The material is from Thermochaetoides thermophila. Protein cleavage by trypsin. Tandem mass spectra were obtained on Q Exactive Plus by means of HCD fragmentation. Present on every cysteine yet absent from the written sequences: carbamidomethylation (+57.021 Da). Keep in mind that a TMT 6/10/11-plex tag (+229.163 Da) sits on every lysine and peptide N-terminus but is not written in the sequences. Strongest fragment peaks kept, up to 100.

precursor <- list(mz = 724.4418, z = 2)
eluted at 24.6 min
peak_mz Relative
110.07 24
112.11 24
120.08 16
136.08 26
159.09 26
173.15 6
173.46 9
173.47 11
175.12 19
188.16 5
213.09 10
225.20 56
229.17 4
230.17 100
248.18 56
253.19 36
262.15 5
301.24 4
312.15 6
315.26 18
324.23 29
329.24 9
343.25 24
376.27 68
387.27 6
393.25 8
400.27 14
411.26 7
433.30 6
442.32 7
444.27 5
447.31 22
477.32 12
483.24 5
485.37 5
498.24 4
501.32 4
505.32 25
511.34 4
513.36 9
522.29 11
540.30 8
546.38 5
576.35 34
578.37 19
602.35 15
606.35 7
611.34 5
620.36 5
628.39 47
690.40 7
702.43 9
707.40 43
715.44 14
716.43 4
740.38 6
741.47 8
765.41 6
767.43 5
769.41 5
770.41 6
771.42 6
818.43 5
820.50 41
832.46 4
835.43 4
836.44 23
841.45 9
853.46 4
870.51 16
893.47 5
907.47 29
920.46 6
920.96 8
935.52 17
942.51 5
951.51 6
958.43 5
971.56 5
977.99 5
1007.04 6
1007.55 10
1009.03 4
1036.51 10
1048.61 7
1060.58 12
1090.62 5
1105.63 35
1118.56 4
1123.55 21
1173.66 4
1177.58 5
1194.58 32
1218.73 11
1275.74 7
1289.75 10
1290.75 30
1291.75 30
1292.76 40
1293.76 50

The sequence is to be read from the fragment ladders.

The uncharged mass of the precursor at m/z 724.4418 (2+) is 1446.869 Da.

From a start of water plus a proton (19.018), the y ions read from the C-terminal end:
y1 376.27: +357.25 = K(+229.16)
y2 477.32: +101.05 = T
y3 578.37: +101.05 = T
y5 820.50: +242.13 = possibly E + L/I (order not shown)
y6 935.52: +115.02 = D
y7 1048.61: +113.09 = L/I
y8 1105.63: +57.02 = G
From: last y ion; to: whole peptide (MH+); difference: 342.25 = L/I with the terminal +229.16

b ladder as read from the N-terminus, with a proton (1.007) as the base:
b1 343.25: +342.24 = L/I with the terminal +229.16
b2 400.27: +57.02 = G
b3 513.36: +113.09 = L/I
b4 628.39: +115.03 = D
b5 741.47: +113.08 = L/I
b6 870.51: +129.04 = E
b7 971.56: +101.05 = T
Difference between MH+ less water and the last b ion: 458.31 = possibly K(+229.16) + T (order not shown)

Sequence matched: IGLDLETTK (theoretical mass 1446.870 Da). The masses do not tell L from I, so that choice is not read from the ladders.

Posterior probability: 99%
Assignments: 376.27: y1+ | 477.32: y2+ | 578.37: y3+ | 820.50: y5+ | 935.52: y6+ | 1048.61: y7+ | 1105.63: y8+ | 343.25: b1+ | 400.27: b2+ | 513.36: b3+ | 628.39: b4+ | 741.47: b5+ | 870.51: b6+ | 971.56: b7+ | 315.26: a1+ | 485.37: a3+ | 715.44: prec-H2O++ | 230.17: whole tag